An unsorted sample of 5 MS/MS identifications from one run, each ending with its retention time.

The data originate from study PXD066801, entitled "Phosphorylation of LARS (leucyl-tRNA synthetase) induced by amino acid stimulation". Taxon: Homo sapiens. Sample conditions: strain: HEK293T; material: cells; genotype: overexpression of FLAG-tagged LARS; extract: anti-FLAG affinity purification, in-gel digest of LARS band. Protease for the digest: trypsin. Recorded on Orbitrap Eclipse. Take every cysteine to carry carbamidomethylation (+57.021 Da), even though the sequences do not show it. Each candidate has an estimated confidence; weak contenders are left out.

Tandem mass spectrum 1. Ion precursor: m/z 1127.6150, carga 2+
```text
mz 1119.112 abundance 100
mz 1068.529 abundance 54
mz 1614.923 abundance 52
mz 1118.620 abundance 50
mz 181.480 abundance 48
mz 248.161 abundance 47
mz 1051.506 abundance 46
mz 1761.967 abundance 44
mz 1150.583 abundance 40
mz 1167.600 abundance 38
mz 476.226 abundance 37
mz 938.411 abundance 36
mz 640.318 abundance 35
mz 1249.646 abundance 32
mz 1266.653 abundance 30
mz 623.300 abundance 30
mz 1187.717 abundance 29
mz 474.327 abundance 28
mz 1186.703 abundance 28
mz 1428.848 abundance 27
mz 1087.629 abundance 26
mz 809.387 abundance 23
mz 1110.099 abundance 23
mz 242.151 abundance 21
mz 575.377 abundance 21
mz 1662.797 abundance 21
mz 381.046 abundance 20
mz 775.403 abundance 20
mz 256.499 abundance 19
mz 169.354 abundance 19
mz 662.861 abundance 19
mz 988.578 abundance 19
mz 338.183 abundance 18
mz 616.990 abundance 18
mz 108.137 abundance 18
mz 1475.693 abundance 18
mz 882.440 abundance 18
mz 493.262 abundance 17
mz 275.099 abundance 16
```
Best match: QLNHFWEIVVQDGITLITK
Match confidence: 0.99
What each peak is: b2 242.151; y2 248.161; b3-H2O 338.183; y4 474.327; b4-NH3 476.226; b4 493.262; y5 575.377; b5-NH3 623.300; b5 640.318; b6-NH3 809.387; b15-NH3^2 882.440; b7-NH3 938.411; y9 988.578; b8-NH3 1051.506; b8 1068.529; y10 1087.629; precursor-H2O^2 1118.620; precursor-NH3^2 1119.112; b9-NH3 1150.583; b9 1167.600; y11 1186.703; y11 iso1 1187.717; b10-NH3 1249.646; b10 1266.653; y13 1428.848; y14 1614.923; b14-NH3 1662.797; y15 1761.967
RT (min): 136.7

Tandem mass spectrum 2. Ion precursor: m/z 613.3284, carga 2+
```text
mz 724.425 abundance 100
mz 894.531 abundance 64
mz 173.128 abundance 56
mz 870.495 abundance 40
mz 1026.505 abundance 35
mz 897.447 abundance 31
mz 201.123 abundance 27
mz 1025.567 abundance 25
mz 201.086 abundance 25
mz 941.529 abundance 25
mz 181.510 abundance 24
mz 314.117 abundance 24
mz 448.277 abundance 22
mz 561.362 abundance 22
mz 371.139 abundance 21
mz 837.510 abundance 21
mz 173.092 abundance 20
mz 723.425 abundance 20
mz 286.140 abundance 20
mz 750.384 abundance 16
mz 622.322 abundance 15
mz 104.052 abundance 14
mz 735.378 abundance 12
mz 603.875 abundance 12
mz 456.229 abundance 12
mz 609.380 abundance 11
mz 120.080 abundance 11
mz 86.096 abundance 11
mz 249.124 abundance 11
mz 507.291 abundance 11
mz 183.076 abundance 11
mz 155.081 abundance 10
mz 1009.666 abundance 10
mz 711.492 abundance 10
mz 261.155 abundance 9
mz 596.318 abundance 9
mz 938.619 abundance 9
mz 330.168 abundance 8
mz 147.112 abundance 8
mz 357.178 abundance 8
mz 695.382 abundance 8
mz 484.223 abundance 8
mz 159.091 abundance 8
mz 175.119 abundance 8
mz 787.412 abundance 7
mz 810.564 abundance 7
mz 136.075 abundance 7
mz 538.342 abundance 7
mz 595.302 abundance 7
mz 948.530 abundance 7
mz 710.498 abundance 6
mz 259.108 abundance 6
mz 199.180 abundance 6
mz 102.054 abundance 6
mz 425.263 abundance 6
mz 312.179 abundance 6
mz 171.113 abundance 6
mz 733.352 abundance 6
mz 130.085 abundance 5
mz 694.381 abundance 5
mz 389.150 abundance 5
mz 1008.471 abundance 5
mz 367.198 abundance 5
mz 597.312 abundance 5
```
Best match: EAMGIYISTLK
Match confidence: 0.99
What each peak is: immonium L/I 86.096; a1 102.054; immonium M 104.052; y1-NH3 130.085; immonium Y 136.075; y1 147.112; GI internal 171.113; a2 173.092; IS-CO internal 173.128; b2-H2O 183.076; b2 201.086; IS internal 201.123; b3-H2O 314.117; b4-H2O 371.139; b4 389.150; y4 448.277; b5-H2O 484.223; y5 561.362; y6 724.425; y7 837.510; y8 894.531; y9 1025.567
RT (min): 83.7

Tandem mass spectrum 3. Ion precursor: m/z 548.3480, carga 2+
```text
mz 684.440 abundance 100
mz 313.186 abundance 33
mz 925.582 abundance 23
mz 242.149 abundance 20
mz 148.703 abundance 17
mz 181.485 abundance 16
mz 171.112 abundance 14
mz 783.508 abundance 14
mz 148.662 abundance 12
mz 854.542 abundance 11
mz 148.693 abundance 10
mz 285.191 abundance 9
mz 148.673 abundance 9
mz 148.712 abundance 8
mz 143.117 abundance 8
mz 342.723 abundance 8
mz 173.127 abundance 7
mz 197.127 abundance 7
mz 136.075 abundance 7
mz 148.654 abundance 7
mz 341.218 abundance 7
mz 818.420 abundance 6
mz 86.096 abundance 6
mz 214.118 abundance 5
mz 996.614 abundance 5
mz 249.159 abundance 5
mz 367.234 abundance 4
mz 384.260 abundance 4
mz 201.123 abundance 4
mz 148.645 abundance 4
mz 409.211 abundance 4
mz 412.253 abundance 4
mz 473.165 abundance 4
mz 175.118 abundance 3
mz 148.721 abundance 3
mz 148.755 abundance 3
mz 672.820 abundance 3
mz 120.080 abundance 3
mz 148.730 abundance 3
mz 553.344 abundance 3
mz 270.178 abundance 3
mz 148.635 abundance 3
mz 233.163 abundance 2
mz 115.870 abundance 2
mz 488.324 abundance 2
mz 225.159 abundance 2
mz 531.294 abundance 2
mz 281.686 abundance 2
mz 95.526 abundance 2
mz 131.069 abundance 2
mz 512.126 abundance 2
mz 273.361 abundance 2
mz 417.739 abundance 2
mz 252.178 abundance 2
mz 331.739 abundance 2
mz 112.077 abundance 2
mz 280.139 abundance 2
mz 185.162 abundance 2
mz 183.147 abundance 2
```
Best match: VAAAVPVIISR
Match confidence: 0.99
What each peak is: immonium L/I 86.096; a2 143.117; b2 171.112; IS-CO internal 173.127; y1 175.118; VP internal 197.127; IS internal 201.123; AAA internal 214.118; b3 242.149; y5-H2O^2 285.191; b4 313.186; y6^2 342.723; AVPV internal 367.234; a5 384.260; b5 412.253; y4 488.324; y6 684.440; y7 783.508; y8 854.542; y9 925.582; y10 996.614
RT (min): 70.7

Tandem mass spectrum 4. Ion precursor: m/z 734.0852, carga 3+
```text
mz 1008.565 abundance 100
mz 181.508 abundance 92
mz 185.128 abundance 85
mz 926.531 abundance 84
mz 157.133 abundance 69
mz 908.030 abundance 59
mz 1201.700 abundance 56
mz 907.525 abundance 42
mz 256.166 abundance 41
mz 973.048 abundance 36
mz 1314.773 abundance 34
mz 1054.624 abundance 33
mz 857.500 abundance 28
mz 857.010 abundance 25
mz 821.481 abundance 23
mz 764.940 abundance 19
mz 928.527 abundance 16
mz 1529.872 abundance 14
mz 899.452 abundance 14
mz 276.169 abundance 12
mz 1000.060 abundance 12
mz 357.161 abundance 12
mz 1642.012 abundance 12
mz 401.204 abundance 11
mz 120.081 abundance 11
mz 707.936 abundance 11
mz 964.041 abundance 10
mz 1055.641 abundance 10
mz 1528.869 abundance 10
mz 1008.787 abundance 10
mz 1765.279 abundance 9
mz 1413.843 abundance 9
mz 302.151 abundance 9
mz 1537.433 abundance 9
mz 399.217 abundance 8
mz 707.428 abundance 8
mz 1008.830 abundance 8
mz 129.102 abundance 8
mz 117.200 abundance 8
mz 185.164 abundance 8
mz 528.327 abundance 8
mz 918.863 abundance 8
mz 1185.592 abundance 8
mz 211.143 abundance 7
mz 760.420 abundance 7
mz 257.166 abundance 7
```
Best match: ALAMTALDVIFKPELLEGIR
Match confidence: 0.99
What each peak is: immonium F 120.081; a2 157.133; b2 185.128; b3 256.166; FK internal 276.169; TALD internal 401.204; y12^2 707.428; y13^2 764.940; y14^2 821.481; y15^2 857.010; y16^2 907.525; y16^2 iso1 908.030; y8 926.531; b17^2 928.527; y17-H2O^2 964.041; y17^2 973.048; y18-NH3^2 1000.060; y18^2 1008.565; y9 1054.624; y10 1201.700; y11 1314.773; y12 1413.843; y13 1528.869; y13 iso1 1529.872
RT (min): 131.3

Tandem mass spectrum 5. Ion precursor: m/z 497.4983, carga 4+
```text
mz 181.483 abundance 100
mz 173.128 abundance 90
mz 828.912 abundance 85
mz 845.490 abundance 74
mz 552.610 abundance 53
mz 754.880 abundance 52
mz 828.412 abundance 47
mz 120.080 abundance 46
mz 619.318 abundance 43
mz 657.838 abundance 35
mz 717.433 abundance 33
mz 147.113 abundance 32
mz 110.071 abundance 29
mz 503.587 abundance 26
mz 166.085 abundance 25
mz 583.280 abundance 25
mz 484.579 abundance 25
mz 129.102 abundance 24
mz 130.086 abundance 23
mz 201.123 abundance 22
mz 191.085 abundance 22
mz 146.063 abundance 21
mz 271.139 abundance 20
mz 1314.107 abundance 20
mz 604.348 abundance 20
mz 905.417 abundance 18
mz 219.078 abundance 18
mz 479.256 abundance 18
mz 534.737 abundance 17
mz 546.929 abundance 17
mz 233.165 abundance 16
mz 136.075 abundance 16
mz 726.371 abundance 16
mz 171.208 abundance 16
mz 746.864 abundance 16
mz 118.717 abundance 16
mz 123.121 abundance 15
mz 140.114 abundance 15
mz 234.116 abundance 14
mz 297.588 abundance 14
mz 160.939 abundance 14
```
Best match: MSIFGHSMGGHGALICALK
Match confidence: 0.99
What each peak is: immonium H 110.071; immonium F 120.080; y1-H2O 129.102; y1-NH3 130.086; y1 147.113; SI-CO internal 173.128; a2 191.085; SI internal 201.123; b2 219.078; y14^3 484.579; y15^3 503.587; y16^3 552.610; y5 604.348; y18^3 619.318; y13^2 657.838; y6 717.433; y14^2 726.371; y15^2 754.880; y16^2 828.412; y16^2 iso1 828.912; y8 845.490
RT (min): 85.0